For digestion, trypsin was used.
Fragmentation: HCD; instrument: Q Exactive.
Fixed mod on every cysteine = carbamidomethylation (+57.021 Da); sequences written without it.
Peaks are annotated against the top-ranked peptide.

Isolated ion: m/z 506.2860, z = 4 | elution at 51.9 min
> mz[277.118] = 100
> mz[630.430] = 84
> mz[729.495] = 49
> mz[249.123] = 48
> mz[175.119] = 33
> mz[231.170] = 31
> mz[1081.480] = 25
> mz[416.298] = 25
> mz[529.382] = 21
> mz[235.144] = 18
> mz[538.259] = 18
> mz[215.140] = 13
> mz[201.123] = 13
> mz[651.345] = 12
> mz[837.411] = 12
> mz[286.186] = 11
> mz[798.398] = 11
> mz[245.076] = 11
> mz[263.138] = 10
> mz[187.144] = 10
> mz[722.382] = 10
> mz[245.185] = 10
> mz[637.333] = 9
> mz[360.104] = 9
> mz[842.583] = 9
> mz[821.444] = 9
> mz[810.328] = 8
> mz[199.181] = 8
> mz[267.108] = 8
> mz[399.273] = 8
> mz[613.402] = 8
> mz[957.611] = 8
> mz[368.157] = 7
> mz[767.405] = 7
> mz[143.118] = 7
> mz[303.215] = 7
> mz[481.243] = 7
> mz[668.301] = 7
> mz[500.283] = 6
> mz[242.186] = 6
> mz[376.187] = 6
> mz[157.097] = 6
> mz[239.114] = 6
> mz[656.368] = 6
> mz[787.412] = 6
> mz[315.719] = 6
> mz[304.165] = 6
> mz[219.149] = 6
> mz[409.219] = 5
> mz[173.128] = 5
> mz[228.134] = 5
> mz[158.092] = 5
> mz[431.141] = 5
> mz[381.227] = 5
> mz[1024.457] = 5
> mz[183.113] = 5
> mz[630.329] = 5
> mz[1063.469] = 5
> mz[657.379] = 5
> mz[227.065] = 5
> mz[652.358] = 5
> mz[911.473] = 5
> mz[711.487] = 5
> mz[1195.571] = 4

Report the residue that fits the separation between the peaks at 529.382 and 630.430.
Gap 101.048: threonine (T), residue mass 101.048.

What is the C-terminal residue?
Arginine (R).

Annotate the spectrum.
175.119  y1+ +R
303.215  y2+ +K
416.298  y3+ +I
529.382  y4+ +I
630.430  y5+ +T
315.719  y5++
729.495  y6+ +V
842.583  y7+ +I
957.611  y8+ +D
157.097  b2+ +VG
637.333  b6+
821.444  b8+ +LA
158.092  y1-NH3+
286.186  y2-NH3+
399.273  y3-NH3+
613.402  y5-NH3+
711.487  y6-H2O+
242.186  a3+
360.104  int(DED)
368.157  int(THE)
409.219  int(GLTH)
431.141  int(ADED)
481.243  int(LTHE)

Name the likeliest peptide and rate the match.
VGLTHELADEDIVTIIKR
Assignment confidence: near certain

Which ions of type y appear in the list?
y1, y2, y3, y4, y5, y6, y7 and y8.

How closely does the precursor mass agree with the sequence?
A theoretical m/z of 506.2862 puts the error at -0.4 ppm.

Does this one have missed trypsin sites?
The number of missed sites is 1: after K17.